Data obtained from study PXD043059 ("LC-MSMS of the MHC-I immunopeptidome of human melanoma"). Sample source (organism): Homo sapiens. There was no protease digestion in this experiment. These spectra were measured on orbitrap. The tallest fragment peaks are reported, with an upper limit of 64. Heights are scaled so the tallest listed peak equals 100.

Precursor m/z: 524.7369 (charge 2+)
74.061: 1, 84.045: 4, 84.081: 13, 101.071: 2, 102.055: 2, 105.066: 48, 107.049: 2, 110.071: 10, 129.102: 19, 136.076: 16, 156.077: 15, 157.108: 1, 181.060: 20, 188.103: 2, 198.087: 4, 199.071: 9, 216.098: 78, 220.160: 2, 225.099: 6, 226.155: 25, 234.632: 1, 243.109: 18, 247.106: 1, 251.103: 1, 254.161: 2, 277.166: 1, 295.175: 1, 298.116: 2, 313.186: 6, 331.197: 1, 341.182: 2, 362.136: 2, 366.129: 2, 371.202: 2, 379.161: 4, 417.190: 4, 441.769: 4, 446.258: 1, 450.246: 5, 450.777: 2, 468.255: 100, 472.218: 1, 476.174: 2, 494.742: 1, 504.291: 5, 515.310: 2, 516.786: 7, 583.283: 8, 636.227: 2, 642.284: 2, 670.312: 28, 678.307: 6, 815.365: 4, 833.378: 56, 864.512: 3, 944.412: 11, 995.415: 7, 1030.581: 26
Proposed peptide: SQYSDPKSH (99%)
Chemical formula: C44H65N13O17
Monoisotopic mass: 1047.4621 Da
Precursor error: -2.8 ppm
Share of listed intensity explained: 72%
Cleavages seen: 7 of 8
Protein match: Katanin p60 ATPase-containing subunit A1 (KATNA1, O75449)
Location: 118-126
Precursor neutral mass: 1047.459 Da
Fragment annotation: y4 = 468.255, b2 = 216.098, y7 = 833.378, y6 = 670.312, PK internal = 226.155, y2 = 243.109, Y immonium = 136.076, y1 = 156.077, K-NH3 immonium = 84.081, y8-NH3 = 944.412, H immonium = 110.071, b2-NH3 = 199.071, y5 = 583.283, y2-H2O = 225.099, PKS internal = 313.186, y4-H2O = 450.246, y7++ = 417.190, b3 = 379.161, y7-H2O = 815.365, Q-NH3 immonium = 84.045, b2-H2O = 198.087, y3 = 371.202, a2 = 188.103, b3-NH3 = 362.136, YSD internal = 366.129, DPK internal = 341.182, Q immonium = 101.071, YS internal = 251.103, y8-H2O++ = 472.218, PKS-H2O internal = 295.175, y4++ = 234.632